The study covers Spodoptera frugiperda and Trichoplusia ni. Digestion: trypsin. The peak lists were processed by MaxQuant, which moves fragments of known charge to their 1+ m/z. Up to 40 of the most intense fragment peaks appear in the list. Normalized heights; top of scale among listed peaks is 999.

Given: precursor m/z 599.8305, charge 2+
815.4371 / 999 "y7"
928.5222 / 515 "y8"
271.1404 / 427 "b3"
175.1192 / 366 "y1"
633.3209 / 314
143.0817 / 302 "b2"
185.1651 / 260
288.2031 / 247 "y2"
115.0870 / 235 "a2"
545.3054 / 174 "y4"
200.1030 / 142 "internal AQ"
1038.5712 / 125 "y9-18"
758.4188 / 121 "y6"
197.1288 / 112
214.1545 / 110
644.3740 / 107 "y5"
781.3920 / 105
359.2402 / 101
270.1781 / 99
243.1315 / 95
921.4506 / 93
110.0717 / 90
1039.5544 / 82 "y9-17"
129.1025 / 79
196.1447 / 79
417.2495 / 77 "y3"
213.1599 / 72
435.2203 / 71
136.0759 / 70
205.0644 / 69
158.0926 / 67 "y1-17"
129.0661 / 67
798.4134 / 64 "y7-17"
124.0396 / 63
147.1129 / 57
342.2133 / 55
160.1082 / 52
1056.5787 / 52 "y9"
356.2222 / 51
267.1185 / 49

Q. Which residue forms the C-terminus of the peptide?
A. R = arginine.

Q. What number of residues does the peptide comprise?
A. The peptide is 11 residues long.

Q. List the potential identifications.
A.
* AAQIGNVQELR [0.99]

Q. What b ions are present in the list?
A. b2 and b3.

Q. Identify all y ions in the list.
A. y1, y2, y3, y4, y5, y6, y7, y8 and y9.

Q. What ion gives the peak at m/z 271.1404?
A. For m/z 271.1404, the assignment is b3: the first 3 residues (AAQ), charge 1+.

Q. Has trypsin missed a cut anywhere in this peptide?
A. The peptide contains none.